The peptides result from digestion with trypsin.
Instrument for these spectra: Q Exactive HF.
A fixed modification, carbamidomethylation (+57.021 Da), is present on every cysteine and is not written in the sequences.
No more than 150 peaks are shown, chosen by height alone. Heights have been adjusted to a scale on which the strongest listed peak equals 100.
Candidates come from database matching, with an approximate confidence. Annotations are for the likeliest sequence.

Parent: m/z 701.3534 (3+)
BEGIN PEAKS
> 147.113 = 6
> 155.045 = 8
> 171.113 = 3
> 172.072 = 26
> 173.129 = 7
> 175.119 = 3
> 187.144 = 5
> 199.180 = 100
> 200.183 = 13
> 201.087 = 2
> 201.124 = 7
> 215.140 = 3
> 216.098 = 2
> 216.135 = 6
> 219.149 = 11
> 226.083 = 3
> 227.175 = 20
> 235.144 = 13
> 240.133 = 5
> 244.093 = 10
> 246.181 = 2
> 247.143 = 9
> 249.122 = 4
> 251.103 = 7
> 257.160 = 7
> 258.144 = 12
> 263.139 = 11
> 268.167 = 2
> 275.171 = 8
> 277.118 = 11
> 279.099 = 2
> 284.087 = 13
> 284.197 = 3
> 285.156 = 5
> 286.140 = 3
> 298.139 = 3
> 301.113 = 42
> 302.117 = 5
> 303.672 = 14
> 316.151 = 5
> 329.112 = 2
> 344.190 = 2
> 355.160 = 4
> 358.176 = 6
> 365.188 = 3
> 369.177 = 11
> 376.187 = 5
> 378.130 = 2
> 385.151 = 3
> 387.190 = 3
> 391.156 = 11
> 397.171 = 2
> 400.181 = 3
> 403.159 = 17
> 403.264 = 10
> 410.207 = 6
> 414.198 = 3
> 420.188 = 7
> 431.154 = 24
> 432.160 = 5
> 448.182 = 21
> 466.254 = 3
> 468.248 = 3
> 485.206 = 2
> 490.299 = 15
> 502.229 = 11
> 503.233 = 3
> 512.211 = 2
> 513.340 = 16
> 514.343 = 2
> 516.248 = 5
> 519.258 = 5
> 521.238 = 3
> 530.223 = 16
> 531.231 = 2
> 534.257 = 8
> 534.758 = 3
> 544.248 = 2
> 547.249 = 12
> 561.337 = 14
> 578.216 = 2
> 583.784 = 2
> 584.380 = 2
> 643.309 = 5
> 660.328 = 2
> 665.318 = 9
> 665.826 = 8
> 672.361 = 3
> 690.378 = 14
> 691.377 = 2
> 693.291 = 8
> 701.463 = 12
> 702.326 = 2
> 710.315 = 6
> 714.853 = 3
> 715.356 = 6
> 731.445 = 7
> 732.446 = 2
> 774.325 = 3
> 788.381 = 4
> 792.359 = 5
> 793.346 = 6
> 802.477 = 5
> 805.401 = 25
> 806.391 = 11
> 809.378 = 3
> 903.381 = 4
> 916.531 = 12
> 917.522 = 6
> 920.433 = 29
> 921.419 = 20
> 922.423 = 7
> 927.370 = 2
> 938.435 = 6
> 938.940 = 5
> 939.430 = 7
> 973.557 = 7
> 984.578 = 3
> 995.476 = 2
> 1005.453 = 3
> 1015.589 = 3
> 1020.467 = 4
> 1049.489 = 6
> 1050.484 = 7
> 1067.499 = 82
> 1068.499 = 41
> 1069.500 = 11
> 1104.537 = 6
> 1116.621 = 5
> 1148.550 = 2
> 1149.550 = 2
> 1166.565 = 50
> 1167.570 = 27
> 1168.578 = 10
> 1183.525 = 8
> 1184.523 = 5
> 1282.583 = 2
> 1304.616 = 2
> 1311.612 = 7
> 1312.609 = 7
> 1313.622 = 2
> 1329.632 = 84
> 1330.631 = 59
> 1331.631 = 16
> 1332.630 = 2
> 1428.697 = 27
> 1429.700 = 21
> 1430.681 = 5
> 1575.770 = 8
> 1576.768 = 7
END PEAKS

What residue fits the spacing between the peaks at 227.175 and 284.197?
A difference of 57.022 is observed; it matches glycine (G), residue mass 57.021.

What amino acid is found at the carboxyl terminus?
It is lysine (K).

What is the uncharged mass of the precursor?
The value is 2101.038 Da, the product of (m/z − 1.00728) and 3.

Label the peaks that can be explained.
147.11 [y1]; 171.11 [IG internal]; 172.07 [GN internal]; 199.18 [a2]; 200.18 [a2 iso1]; 201.09 [EA internal]; 216.10 [NE-CO internal]; 216.14 [SK internal]; 219.15 [FV-CO internal]; 226.08 [NE-H2O internal]; 227.18 [b2]; 235.14 [VY-CO internal]; 244.09 [NE internal]; 247.14 [FV internal]; 249.12 [EF-CO internal]; 257.16 [y2-H2O]; 258.14 [y2-NH3]; 263.14 [VY internal]; 275.17 [y2]; 277.12 [EF internal]; 284.20 [b3]; 285.16 [IGN internal]; 301.11 [GNE internal]; 302.12 [GNE internal iso1]; 344.19 [SKQ internal]; 358.18 [EFV-H2O internal]; 376.19 [EFV internal]; 378.13 [FDD internal]; 403.26 [y3]; 410.21 [FVY internal]; 414.20 [IGNE internal]; 448.18 [GNEF internal]; 490.30 [y4]; 534.26 [y9(2+)]; 534.76 [y9(2+) iso1]; 561.34 [y5]; 583.78 [y10(2+)]; 665.32 [y11(2+)]; 672.36 [y6-H2O]; 690.38 [y6]; 691.38 [y6 iso1]; 714.85 [y12(2+)]; 788.38 [y13(2+)]; 805.40 [y7]; 920.43 [y8]; 938.44 [y16(2+)]; 938.94 [y16(2+) iso1]; 1049.49 [y9-H2O]; 1050.48 [y9-NH3]; 1067.50 [y9]; 1068.50 [y9 iso1]; 1069.50 [y9 iso2]; 1148.55 [y10-H2O]; 1149.55 [y10-NH3]; 1166.57 [y10]; 1167.57 [y10 iso1]; 1168.58 [y10 iso2]; 1311.61 [y11-H2O]; 1312.61 [y11-H2O iso1]; 1313.62 [y11-H2O iso2]; 1329.63 [y11]; 1330.63 [y11 iso1]; 1331.63 [y11 iso2]; 1332.63 [y11 iso3]; 1428.70 [y12]; 1429.70 [y12 iso1]; 1575.77 [y13]; 1576.77 [y13 iso1]

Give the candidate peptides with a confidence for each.
IIGNEFVYVFDDEASKQK, 0.99
Likely co-fragmented peptide: DGITVNAFAPGIVK (2+, m/z 701.39): 246.18 [y2]; 286.14 [b3]; 387.19 [b4]; 513.34 [y5]; 584.38 [y6]; 731.45 [y7]; 802.48 [y8]; 916.53 [y9]; 1015.59 [y10]